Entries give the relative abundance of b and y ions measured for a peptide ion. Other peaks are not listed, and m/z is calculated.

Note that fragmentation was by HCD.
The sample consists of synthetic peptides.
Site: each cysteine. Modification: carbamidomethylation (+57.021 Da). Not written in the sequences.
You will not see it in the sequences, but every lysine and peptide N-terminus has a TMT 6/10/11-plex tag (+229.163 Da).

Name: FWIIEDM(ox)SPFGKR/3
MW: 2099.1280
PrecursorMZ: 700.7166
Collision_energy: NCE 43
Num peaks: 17
175.119 43 y1
266.692 1 y2^2+
295.203 4 y3^2+
377.239 97 b1
417.263 78 y5^2+
460.779 26 y6^2+
534.297 11 y7^2+
563.318 98 b2
589.398 7 y3
591.811 2 y8^2+
676.402 100 b3
736.467 6 y4
789.486 33 b4
833.519 18 y5
918.529 14 b5
920.552 8 y6
1033.556 25 b6

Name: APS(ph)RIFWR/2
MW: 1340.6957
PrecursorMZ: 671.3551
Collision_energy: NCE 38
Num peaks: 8
175.119 76 y1
301.207 100 b1
361.198 14 y2
389.230 2 y5^2+
398.260 6 b2
508.267 16 y3
621.351 22 y4
777.452 6 y5

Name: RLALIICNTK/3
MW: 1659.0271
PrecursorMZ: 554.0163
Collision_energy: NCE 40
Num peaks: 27
193.639 13 b1^2+
239.165 1 y2^2+
250.181 5 b2^2+
285.700 38 b3^2+
342.242 93 b4^2+
376.202 4 y4^2+
376.276 81 y1
386.271 15 b1
398.784 100 b5^2+
455.326 32 b6^2+
477.323 73 y2
499.355 5 b2
535.341 14 b7^2+
570.393 25 b3
591.366 82 y3
592.363 30 b8^2+
642.887 1 b9^2+
683.477 98 b4
751.397 99 y4
796.561 76 b5
864.481 32 y5
909.645 16 b6
977.565 4 y6
1069.675 2 b7
1090.649 1 y7
1183.718 4 b8
1284.766 1 b9